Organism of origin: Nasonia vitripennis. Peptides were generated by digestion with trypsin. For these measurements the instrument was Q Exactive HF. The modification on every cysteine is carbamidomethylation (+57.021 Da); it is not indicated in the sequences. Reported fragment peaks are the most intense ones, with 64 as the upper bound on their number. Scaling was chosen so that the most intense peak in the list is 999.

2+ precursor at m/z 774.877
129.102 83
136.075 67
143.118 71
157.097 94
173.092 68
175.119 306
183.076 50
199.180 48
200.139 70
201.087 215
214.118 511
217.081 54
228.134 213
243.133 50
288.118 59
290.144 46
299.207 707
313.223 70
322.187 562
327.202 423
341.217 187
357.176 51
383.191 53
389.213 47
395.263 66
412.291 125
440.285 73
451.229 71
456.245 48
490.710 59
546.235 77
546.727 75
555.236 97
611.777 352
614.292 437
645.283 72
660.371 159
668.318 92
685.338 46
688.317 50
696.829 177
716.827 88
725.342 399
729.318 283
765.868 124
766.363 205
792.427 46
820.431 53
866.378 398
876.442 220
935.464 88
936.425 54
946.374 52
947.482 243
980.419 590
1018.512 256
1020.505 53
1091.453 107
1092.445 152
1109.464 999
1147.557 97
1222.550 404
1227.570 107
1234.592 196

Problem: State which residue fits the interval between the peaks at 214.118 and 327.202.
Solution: The match is leucine or isoleucine (L/I): gap 113.084, residue mass 113.084.

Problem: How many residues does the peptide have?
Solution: The peptide has 13 residues.

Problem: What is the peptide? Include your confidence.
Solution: VGGLIENHDYEFR (0.99)

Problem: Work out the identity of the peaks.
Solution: {"y8": 1109.46, "a4": 299.21, "y7": 980.42, "y2": 322.19, "b3": 214.12, "y4": 614.29, "b4": 327.20, "y9": 1222.55, "y12++": 725.34, "y6": 866.38, "y9++": 611.78, "y1": 175.12, "y5": 729.32, "GGL internal": 228.13, "prec-NH3++": 766.36, "GGLI internal": 341.22, "y11++": 696.83, "y8-NH3": 1092.45, "a5": 412.29, "prec-H2O++": 765.87, "y8-H2O": 1091.45, "b11": 1227.57, "y8++": 555.24, "b2": 157.10, "y10++": 668.32, "y12-NH3++": 716.83, "b9": 935.46, "a2": 129.10, "y8-H2O++": 546.24, "y8-NH3++": 546.73, "b5": 440.29, "y3": 451.23, "imm(Y)": 136.08, "y7++": 490.71, "b8": 820.43, "IEN internal": 357.18, "IE internal": 243.13, "y11-NH3++": 688.32}
Probable second peptide in the scan: EALSEAATDGTIVDR, 2+, precursor 774.38. Ions: b2 201.09, y2 290.14, y3 389.21, y6 660.37, y8 876.44, y9 947.48, y10 1018.51, y11 1147.56, y12 1234.59